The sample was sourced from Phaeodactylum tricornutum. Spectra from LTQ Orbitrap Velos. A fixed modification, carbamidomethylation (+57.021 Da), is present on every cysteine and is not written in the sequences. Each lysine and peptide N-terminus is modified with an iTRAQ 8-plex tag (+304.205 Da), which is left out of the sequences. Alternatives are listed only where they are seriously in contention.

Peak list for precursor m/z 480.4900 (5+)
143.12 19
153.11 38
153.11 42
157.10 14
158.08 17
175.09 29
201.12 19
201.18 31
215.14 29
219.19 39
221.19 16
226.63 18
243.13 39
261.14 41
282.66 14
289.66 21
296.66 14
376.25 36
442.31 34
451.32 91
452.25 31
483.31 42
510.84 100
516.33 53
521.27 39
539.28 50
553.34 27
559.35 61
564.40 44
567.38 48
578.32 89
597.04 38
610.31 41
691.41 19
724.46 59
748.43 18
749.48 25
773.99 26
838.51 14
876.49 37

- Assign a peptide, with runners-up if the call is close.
  M[Oxidation]SAIEVSNLIHKK, 99%

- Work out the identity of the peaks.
  451.32 y1; 442.31 y2++; 510.84 y3++; 567.38 y4++; 724.46 y7++; 483.31 y7+++; 773.99 y8++; 516.33 y8+++; 838.51 y9++; 559.35 y9+++; 597.04 y10+++; 452.25 b1; 539.28 b2; 610.31 b3; 521.27 b2-H2O; 215.14 IE-CO internal; 243.13 IE internal

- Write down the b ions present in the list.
  b1, b2 and b3.

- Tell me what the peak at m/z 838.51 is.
  The peak at m/z 838.51 is assigned to y9++, which represents the last 9 residues (EVSNLIHKK), charge 2+.